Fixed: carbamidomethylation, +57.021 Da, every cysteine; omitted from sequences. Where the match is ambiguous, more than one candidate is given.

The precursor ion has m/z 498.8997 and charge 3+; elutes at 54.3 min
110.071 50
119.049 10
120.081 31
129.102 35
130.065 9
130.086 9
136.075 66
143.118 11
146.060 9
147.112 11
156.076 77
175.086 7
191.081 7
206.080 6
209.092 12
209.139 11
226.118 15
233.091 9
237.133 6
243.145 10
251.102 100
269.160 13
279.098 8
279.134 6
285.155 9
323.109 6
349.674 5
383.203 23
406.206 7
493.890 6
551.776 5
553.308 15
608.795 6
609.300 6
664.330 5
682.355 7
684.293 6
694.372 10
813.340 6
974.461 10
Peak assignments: 156.076 y1; 269.160 y2; 383.203 y3; 553.308 y5; 682.355 y6; 406.206 y7^2; 974.461 y8; 551.776 y9^2; 608.795 y10^2; 279.098 b2; 684.293 b5; 813.340 b6; 664.330 y6-H2O; 251.102 a2; 243.145 internal NK; 285.155 internal GIN; 110.071 imm H; 136.075 imm Y; 609.300 y10^2+i
Candidate: DYNKYEEGINIH
Conf.: confident, 99%
Modified residues: none | Formula: C66H95N17O23 | Calculated mass: 1493.6787 Da | Error: -0.9 ppm | Matched intensity: 65% | Source protein: Cleavage stimulation factor subunit 3 (CSTF3, Q12996) | Position in protein: 189-200

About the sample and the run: Species: Homo sapiens. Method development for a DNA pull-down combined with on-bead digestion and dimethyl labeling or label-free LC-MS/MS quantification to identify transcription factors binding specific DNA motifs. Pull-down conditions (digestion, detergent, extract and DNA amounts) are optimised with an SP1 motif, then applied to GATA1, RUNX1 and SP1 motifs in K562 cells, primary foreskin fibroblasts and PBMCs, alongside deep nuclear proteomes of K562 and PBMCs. Note that fragmentation was by HCD.